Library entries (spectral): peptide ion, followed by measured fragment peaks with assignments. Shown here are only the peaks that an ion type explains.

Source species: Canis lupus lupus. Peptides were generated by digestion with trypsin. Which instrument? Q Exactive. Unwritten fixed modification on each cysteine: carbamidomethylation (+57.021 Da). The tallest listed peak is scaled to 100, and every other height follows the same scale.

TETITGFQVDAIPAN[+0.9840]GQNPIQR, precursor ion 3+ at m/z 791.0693
    169.097=7 (internal-PA)
    175.118=4 (y(1))
    203.102=6 (a(2))
    215.102=3 (internal-VD)
    231.097=10 (b(2))
    276.134=2 (internal-FQ)
    284.123=4 (internal-PAN[+0.9840])
    286.138=3 (internal-VDA)
    303.176=3 (y(2))
    314.133=6 (b(3)-18)
    332.144=7 (b(3))
    333.153=3 (internal-GFQ)
    341.144=2 (internal-PAN[+0.9840]G)
    343.161=4 (internal-QVD)
    414.196=2 (internal-QVDA)
    427.217=5 (b(4)-18)
    434.203=4 (internal-TGFQ)
    445.227=2 (b(4))
    469.203=2 (internal-PAN[+0.9840]GQ)
    499.753=3 (y(9)^2)
    513.313=14 (y(4))
    528.267=3 (b(5)-18)
    539.769=3 (y(10)-17^2)
    546.275=4 (b(5))
    548.279=55 (y(10)^2)
    583.247=3 (internal-PAN[+0.9840]GQN)
    585.288=3 (b(6)-18)
    603.299=3 (b(6))
    627.357=7 (y(5))
    732.355=6 (b(7)-18)
    750.367=4 (b(7))
    755.414=4 (y(6))
    812.436=25 (y(7))
    860.412=5 (b(8)-18)
    878.426=6 (b(8))
    910.438=3 (y(8)-17)
    927.462=37 (y(8))
    959.477=2 (b(9)-18)
    977.492=3 (b(9))
    998.500=19 (y(9))
    1078.534=5 (y(10)-17)
    1092.526=5 (b(10))
    1095.552=100 (y(10))
    1145.543=6 (b(11)-18)
    1163.557=5 (b(11))
    1208.632=2 (y(11))
    1394.702=3 (y(13))
ID confidence: confident, 99%

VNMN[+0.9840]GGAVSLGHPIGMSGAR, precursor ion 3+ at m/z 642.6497
    173.128=4 (internal-SL-28)
    175.119=7 (y(1))
    186.123=8 (a(2))
    195.087=3 (internal-GH)
    197.092=13 (b(2)-17)
    201.123=3 (internal-SL)
    214.118=46 (b(2))
    230.076=4 (internal-N[+0.9840]GG)
    301.113=10 (internal-N[+0.9840]GGA)
    390.209=4 (y(4))
    394.707=4 (y(8)^2)
    395.204=5 (internal-SLGH)
    463.237=5 (y(9)^2)
    491.746=4 (y(10)^2)
    548.291=4 (y(11)^2)
    578.270=17 (y(6))
    591.805=19 (y(12)^2)
    676.857=5 (y(14)^2)
    691.356=6 (y(7))
    705.369=12 (y(15)^2)
    733.879=23 (y(16)^2)
    782.389=4 (y(17)-18^2)
    782.884=5 (y(17)-17^2)
    788.407=100 (y(8))
    791.393=41 (y(17)^2)
    856.912=17 (y(18)^2)
    925.459=17 (y(9))
    982.487=34 (y(10))
    1095.572=11 (y(11))
    1182.604=27 (y(12))
    1281.674=6 (y(13))
ID confidence: confident, 99%